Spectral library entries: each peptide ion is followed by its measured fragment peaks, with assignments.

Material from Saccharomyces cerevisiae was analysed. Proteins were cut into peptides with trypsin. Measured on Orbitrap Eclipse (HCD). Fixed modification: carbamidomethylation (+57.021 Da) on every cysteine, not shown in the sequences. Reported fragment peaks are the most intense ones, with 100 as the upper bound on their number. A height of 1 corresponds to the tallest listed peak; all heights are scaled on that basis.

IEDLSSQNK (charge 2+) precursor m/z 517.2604
155.89 : 0.017
171.11 : 0.048
181.62 : 0.019
181.64 : 0.060
197.13 : 0.036
201.09 : 0.067
201.12 : 0.049 internal LS
215.14 : 0.506 a2+
216.10 : 0.023 internal SQ
227.19 : 0.020
242.15 : 0.111
243.13 : 0.305 b2+
244.13 : 0.036
258.14 : 0.078
261.16 : 0.101 y2+
263.91 : 0.023
276.15 : 0.106
343.20 : 0.042
347.19 : 0.162
347.24 : 0.035
358.16 : 0.184 b3+
371.19 : 0.090
372.18 : 0.028
389.21 : 0.028 y3+
402.68 : 0.041
403.17 : 0.023
427.18 : 0.040
455.18 : 0.022
476.25 : 0.128 y4+
482.26 : 0.028
499.29 : 0.055
500.27 : 0.071
507.73 : 0.025
508.24 : 0.025
563.28 : 0.394 y5+
625.27 : 0.023
676.36 : 0.198 y6+
773.38 : 0.056
774.36 : 0.054 y7-NH3+
775.37 : 0.032
791.39 : 1.000 y7+
791.56 : 0.035
863.38 : 0.034
902.41 : 0.086 y8-H2O+
920.43 : 0.485 y8+
1021.63 : 0.023
1520.48 : 0.030
Certainty: 99%

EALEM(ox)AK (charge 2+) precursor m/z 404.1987
155.08 : 0.394
157.13 : 0.614
179.13 : 0.312
181.63 : 1.000
215.14 : 0.565
218.15 : 0.395 y2+
430.23 : 0.562 y4-CH4SO+
494.23 : 0.901 y4+
607.31 : 0.554 y5+
1013.26 : 0.366
1152.35 : 0.397
Certainty: 99%

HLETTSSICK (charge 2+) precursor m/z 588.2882
173.13 : 0.190 internal SI-CO
175.12 : 0.022
178.13 : 0.038
181.63 : 0.029
187.11 : 0.021
199.07 : 0.011
201.12 : 0.036 internal SI
206.13 : 0.012
216.13 : 0.015
223.15 : 0.574 a2+
223.18 : 0.022
234.12 : 0.020
251.15 : 0.754 b2+
271.12 : 0.016
272.10 : 0.019
272.17 : 0.038
274.12 : 0.022 internal IC
275.17 : 0.012
289.13 : 0.085 y5-NH3++
290.12 : 0.048 y2-NH3+
307.08 : 0.014
307.10 : 0.018
307.14 : 0.637 y2+
344.17 : 0.012
358.15 : 0.055
360.20 : 0.113
360.67 : 0.019
362.18 : 0.185 b3-H2O+
369.67 : 0.036 b7-H2O++
380.19 : 0.082 b3+
396.25 : 0.013
420.23 : 0.069 y3+
426.21 : 0.020 b8-H2O++
442.24 : 0.013
459.05 : 0.011
463.23 : 0.031 b4-H2O+
470.19 : 0.026
471.23 : 0.015
481.24 : 0.044 b4+
488.20 : 0.037
507.25 : 0.109
510.75 : 0.019 y9-H2O++
528.28 : 0.030
542.79 : 0.032
546.27 : 0.018
547.25 : 0.013
564.27 : 0.024 b5-H2O+
565.27 : 0.018
570.29 : 0.021
570.78 : 0.021
571.28 : 0.039
579.28 : 0.175 p-H2O++
580.27 : 0.017
582.29 : 0.042 b5+
583.28 : 0.055
591.29 : 0.018
594.29 : 0.089 y5+
601.28 : 0.020
633.29 : 0.024
651.31 : 0.048 b6-H2O+
657.33 : 0.027
669.32 : 0.033 b6+
695.34 : 0.102 y6+
706.29 : 0.028
714.35 : 0.020
720.33 : 0.073
728.34 : 0.017
738.34 : 0.209 b7-H2O+
744.36 : 0.060
756.35 : 0.171 b7+
796.38 : 0.281 y7+
819.38 : 0.098
823.43 : 0.028
833.41 : 0.041
837.41 : 0.021
841.44 : 0.056 a8+
851.42 : 0.253 b8-H2O+
860.39 : 0.018
869.43 : 0.128 b8+
907.42 : 0.133 y8-H2O+
925.42 : 1.000 y8+
925.59 : 0.014
925.65 : 0.021
958.39 : 0.020
974.41 : 0.224
1001.46 : 0.022 a9+
1002.48 : 0.027
1011.44 : 0.025
1020.50 : 0.026 y9-H2O+
1029.46 : 0.097 b9+
1038.51 : 0.535 y9+
1047.46 : 0.030
1048.49 : 0.031
1662.90 : 0.015
Certainty: 99%